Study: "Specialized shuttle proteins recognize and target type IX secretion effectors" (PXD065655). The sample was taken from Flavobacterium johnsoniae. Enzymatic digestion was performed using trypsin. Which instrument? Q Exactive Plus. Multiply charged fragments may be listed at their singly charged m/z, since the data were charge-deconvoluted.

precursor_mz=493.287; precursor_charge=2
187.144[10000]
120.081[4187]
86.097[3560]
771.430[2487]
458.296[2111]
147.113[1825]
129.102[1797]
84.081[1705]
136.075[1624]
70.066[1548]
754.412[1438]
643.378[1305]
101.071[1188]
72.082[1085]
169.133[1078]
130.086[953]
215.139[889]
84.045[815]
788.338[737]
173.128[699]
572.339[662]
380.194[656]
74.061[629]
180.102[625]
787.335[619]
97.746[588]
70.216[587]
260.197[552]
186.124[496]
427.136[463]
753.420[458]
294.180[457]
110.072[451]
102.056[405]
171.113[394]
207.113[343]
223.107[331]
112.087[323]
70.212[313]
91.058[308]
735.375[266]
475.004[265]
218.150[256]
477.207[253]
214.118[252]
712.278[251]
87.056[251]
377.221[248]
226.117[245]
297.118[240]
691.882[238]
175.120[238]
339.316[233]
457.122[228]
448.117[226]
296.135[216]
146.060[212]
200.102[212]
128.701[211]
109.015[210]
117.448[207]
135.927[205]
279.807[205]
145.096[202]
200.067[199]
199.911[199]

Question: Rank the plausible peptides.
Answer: TIQANPTLK
Assignment confidence: almost certain

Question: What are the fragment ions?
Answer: 187.144 -> a2, 86.097 -> immonium L/I, 771.430 -> y7, 458.296 -> y4, 147.113 -> y1, 129.102 -> y1-18, 84.081 -> immonium K-17, 70.066 -> immonium P, 754.412 -> y7-17, 643.378 -> y6, 101.071 -> immonium Q, 130.086 -> y1-17, 215.139 -> b2, 84.045 -> immonium Q-17, 572.339 -> y5, 74.061 -> a1, 260.197 -> y2, 753.420 -> y7-18, 87.056 -> immonium N, 377.221 -> y7-18^2, 200.102 -> int(QA)

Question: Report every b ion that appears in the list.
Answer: b2.

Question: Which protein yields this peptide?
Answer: Starch-binding associating with outer membrane (SAMN05444388_101539, A0A1M5GS20), residues 600 to 608; it is shared, with other genes numbering 1.

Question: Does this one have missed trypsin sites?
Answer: Zero missed sites.